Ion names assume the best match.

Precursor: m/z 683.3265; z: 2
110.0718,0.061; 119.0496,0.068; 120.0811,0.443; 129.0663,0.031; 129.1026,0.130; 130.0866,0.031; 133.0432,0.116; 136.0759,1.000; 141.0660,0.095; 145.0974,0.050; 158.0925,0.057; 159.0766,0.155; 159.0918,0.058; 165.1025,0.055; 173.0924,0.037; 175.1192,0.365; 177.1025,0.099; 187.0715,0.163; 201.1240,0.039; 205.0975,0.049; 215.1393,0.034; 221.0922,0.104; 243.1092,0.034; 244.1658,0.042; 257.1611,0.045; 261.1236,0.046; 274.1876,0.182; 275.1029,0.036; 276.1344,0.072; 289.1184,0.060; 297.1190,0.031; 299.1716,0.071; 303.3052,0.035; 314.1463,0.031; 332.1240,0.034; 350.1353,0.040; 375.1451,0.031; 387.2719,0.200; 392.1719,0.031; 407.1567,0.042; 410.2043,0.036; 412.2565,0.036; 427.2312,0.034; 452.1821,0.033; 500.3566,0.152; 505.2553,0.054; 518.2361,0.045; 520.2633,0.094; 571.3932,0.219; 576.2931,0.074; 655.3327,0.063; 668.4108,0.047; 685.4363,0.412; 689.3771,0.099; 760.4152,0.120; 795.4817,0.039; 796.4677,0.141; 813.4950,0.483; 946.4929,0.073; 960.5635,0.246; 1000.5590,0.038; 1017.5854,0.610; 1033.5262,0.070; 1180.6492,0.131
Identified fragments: 175.12 y1, 392.17 y3, 505.26 y4, 576.29 y5, 689.38 y6, 760.42 y7, 946.49 y8, 1033.53 y9, 173.09 b2, 158.09 y1-17, 375.15 y3-17, 145.10 a2, 133.04 imm. C(cam), 159.09 imm. W
Peptide call: TAC[Carbamidomethyl]SWALALC[Carbamidomethyl]GR
Probability: 0.90
PTMs: carbamidomethylation on C3 and carbamidomethylation on C10
Molecular formula: C57H92N18O17S2
Theoretical neutral mass: 1364.6329 Da
Precursor error: +4.0 ppm
Intensity explained: 16%
Protein match: Aladin (Aaas, P58742)
Organism: Mus musculus
Observed mass: 1364.638 Da

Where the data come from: Material from Mus musculus was analysed. Sample details: strain: C57BL/6J; material: isolated lung alveolar type 2 cells; genotype: Sftpc I73T knock-in with Emc3 deletion in AT2 cells (I73T/CreERT;Emc3 flox/flox). Digestion was done with trypsin. Run on Q Exactive HF, fragmented with HCD.